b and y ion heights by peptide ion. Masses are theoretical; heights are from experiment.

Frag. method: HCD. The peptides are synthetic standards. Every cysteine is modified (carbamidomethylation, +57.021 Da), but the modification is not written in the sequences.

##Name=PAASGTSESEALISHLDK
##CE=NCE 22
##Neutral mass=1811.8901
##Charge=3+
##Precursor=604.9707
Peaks
599.315: 1000 y5
822.907: 854 y16++
169.097: 427 b2
858.426: 320 y17++
787.389: 273 y15++
712.399: 261 y6
743.873: 185 y14++
825.483: 184 y7
240.134: 175 b3
833.900: 131 b17++
512.283: 125 y4
147.113: 114 y1
988.422: 112 b11
448.764: 105 y8++
896.520: 104 y8
701.310: 94 b8
664.838: 74 y12++
262.140: 72 y2
327.166: 71 b4
556.801: 69 y10++
375.224: 65 y3
1101.506: 65 b12
413.245: 61 y7++
917.385: 59 b10
356.703: 52 y6++
485.235: 46 b6
715.362: 44 y13++
621.322: 43 y11++
1112.595: 38 y10

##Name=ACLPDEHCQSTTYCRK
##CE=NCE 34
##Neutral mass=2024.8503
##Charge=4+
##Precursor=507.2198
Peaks
561.240: 1000 y13+++
232.075: 848 b2
841.357: 752 y13++
792.830: 482 y12++
727.356: 479 y5
626.308: 430 y4
670.795: 319 y10++
915.435: 292 y7
735.317: 262 y11++
463.245: 228 y3
828.403: 224 y6
602.266: 176 y9++
1203.525: 122 y9
364.181: 113 y5++
147.113: 106 y1
1043.494: 106 y8
313.658: 97 y4++
303.214: 66 y2
345.159: 65 b3
598.935: 65 y14+++
528.889: 56 y12+++
414.705: 54 y6++
458.221: 36 y7++
490.547: 30 y11+++
447.533: 27 y10+++
522.251: 25 y8++

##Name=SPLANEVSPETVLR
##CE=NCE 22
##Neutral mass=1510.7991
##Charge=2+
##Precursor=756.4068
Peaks
801.446: 1000 y7
714.414: 601 y6
369.213: 542 b4
900.515: 511 y8
612.299: 467 b6
711.367: 439 b7
1143.600: 383 y10
298.176: 372 b3
1214.638: 213 y11
483.256: 202 b5
798.399: 186 b8
1029.557: 182 y9
712.891: 162 y13++
185.092: 129 b2
664.364: 93 y12++
175.119: 92 y1
288.203: 90 y2
488.319: 67 y4
1327.722: 47 y12
387.271: 46 y3
1337.695: 25 b13
572.304: 23 y10++
1024.495: 22 b10
607.822: 18 y11++
1224.611: 17 b12
1125.542: 15 b11
617.362: 12 y5

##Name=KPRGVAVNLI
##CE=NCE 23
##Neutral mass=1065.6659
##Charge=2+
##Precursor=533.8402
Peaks
468.293: 1000 b9++
411.751: 251 b8++
822.494: 128 b8
708.452: 77 b7
245.186: 72 y2
935.578: 32 b9
359.229: 25 y3
938.578: 23 y9
132.102: 20 y1
609.383: 17 b6
354.729: 14 b7++
538.346: 13 b5
841.525: 9 y8
469.793: 8 y9++
458.297: 6 y4
226.155: 5 b2
382.256: 5 b3
529.334: 3 y5

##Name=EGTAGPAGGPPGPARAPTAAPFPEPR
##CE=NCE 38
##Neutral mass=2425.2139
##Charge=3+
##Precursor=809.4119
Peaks
272.172: 1000 y2
921.984: 794 y19++
1034.540: 607 y22++
1006.029: 599 y21++
864.963: 487 y17++
957.503: 416 y20++
742.388: 310 y6
816.436: 308 y16++
893.473: 308 y18++
175.119: 222 y1
187.071: 210 b2
1082.563: 206 y10
498.267: 194 y4
1153.600: 179 y11
288.119: 172 b3
767.910: 97 y15++
1070.058: 93 y23++